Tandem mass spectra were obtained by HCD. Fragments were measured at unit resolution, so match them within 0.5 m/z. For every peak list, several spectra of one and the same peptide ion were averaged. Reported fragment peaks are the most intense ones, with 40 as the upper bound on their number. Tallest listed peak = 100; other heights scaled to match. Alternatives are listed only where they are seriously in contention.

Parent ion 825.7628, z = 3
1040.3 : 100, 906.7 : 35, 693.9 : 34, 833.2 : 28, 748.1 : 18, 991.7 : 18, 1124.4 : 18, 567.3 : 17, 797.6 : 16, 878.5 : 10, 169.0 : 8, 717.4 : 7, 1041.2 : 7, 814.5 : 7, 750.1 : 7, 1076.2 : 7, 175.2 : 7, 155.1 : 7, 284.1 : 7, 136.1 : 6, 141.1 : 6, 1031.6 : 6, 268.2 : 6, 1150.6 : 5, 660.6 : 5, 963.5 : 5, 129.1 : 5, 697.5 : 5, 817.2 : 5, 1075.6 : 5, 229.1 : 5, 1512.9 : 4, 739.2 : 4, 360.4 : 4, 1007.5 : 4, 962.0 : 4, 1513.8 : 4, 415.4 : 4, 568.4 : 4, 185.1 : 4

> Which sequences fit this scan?
LDPAPGLFAVTSRPTAAAGDSPAHR 0.99

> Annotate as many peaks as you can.
y1 at 175.2, y5 at 567.3, y5^2 at 284.1, y12 at 1150.6, y14^2 at 697.5, y15^2 at 748.1, y16^2 at 797.6, y17^2 at 833.2, y18^2 at 906.7, y20^2 at 991.7, y21^2 at 1040.3, y21^3 at 693.9, y22^2 at 1075.6, y23^2 at 1124.4, y23^3 at 750.1, b2 at 229.1, y5+i at 568.4

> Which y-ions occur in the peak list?
y1, y5, y12, y14, y15, y16, y17, y18, y20, y21, y22 and y23.